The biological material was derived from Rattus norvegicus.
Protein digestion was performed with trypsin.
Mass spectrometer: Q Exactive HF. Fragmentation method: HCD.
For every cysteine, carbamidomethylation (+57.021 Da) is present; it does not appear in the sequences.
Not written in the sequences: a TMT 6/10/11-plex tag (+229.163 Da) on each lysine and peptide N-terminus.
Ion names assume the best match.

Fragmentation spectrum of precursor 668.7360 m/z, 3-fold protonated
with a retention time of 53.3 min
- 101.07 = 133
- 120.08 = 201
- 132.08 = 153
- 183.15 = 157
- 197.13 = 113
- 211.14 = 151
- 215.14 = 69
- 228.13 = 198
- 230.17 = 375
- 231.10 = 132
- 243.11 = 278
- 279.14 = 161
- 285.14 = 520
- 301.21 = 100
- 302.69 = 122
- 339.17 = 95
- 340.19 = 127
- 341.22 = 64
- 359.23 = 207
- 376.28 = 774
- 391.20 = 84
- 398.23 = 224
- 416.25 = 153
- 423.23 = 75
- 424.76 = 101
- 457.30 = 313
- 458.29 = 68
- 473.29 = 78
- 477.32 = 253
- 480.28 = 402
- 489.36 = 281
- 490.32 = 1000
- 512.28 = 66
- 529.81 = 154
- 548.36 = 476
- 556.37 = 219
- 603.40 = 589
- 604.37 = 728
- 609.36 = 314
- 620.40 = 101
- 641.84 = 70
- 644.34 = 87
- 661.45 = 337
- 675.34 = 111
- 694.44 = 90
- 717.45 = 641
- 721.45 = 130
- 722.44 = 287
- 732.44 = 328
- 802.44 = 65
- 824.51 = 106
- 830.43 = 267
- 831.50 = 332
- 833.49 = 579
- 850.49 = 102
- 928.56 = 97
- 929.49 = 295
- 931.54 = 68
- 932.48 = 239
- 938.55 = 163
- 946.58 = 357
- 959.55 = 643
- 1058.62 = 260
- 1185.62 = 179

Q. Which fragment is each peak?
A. 376.28 is y1, 490.32 is y2, 603.40 is y3, 732.44 is y4, 833.49 is y5, 946.58 is y6, 457.30 is b2, 604.37 is b3, 717.45 is b4, 831.50 is b5, 959.55 is b6, 1058.62 is b7, 473.29 is y2-NH3, 928.56 is y6-H2O, 197.13 is internal-LT-H2O, 215.14 is internal-LT, 228.13 is internal-LN, 231.10 is internal-TE, 243.11 is internal-NQ, 341.22 is internal-QVL, 101.07 is immonium Q, 120.08 is immonium F, 230.17 is tag ion

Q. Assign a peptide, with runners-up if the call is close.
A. NIFLNQVLTEINK - almost certain, 99%

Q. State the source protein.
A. Exocyst complex component 4 (Exoc4, Q62824), residues 535 to 547.

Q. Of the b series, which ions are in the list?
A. b2, b3, b4, b5, b6 and b7.

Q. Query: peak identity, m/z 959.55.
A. m/z 959.55 corresponds to b6, i.e. the first 6 residues (NIFLNQ), charge 1+.

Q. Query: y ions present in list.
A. y1, y2, y3, y4, y5 and y6.